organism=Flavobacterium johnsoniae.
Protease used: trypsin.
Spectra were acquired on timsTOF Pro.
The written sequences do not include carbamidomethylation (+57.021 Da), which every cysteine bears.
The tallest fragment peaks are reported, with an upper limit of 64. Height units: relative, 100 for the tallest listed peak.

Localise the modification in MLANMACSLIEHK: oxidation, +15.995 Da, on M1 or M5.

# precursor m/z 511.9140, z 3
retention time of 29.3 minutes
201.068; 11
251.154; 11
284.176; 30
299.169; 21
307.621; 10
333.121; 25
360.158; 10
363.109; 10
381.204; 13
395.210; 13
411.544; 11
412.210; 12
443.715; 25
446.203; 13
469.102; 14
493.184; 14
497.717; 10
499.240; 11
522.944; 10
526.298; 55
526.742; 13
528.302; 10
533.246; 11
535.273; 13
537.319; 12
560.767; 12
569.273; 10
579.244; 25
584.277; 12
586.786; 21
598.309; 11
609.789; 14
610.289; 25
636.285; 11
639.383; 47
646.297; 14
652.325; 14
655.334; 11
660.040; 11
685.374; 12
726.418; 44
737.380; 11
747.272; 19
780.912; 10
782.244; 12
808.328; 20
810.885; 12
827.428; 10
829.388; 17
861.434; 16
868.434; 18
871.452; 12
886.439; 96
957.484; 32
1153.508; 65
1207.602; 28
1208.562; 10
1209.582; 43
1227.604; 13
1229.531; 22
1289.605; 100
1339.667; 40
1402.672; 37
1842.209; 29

The evidence from y10++ at 609.789, y11 at 1289.605 and y12 at 1402.672 fits M5 and not M1. The modified site is M5, giving MLANM[Oxidation]ACSLIEHK.

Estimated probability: 90%
Runners-up: M[Oxidation]LANMACSLIEHK, probability 10%
What each peak is, assuming the first: 284.18 is y2 | 333.12 is int(ANM[Oxidation]) | 395.21 is y3-H2O | 526.30 is y4 | 609.79 is y10++ | 636.29 is y11-H2O++ | 639.38 is y5 | 726.42 is y6 | 808.33 is b7 | 868.43 is y7-H2O | 886.44 is y7 | 957.48 is y8 | 1289.61 is y11 | 1402.67 is y12